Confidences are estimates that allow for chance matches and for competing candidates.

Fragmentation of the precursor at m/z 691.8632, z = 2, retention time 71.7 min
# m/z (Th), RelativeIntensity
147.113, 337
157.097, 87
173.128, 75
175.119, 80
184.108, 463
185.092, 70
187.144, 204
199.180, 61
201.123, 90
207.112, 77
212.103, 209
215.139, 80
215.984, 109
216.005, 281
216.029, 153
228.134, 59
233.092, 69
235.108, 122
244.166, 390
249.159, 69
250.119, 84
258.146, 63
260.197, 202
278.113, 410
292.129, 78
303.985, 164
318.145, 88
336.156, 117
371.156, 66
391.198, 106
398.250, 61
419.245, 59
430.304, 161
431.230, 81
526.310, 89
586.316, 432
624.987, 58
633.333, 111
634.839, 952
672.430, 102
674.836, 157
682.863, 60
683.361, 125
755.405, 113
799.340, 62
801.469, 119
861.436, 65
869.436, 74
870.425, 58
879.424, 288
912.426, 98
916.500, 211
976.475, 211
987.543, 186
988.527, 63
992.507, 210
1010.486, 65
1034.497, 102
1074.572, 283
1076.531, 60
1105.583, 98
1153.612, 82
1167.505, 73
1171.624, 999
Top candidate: NPPSADELEGIIK
Match confidence: very strong, 99%
Runners-up: none found
Calculated mass: 1381.7089 Da
Mass error: +2.1 ppm
Bonds covered: 10 of 12
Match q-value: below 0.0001
Protein match: Conserved oligomeric Golgi complex subunit 5 (COG5, A0AAA9TFK3)
Position in protein: 476-488
Marked peaks: 147.11 [y1]; 157.10 [internal-PS-28]; 184.11 [a2]; 185.09 [internal-PS]; 212.10 [b2]; 260.20 [y2]; 292.13 [b3-17]; 371.16 [internal-PSAD]; 430.30 [y4]; 586.32 [y11^2]; 634.84 [y12^2]; 672.43 [y6]; 682.86 [parent-18^2]; 801.47 [y7]; 916.50 [y8]; 987.54 [y9]; 1074.57 [y10]; 1153.61 [y11-18]; 1171.62 [y11]

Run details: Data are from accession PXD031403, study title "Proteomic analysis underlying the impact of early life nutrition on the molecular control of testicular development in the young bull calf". The biological material was derived from Bos taurus. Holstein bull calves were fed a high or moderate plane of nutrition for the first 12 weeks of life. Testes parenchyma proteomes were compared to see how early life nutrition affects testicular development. Recorded for this sample: material: testes parenchyma. Protein cleavage by trypsin. Spectra were recorded on Q Exactive using HCD fragmentation.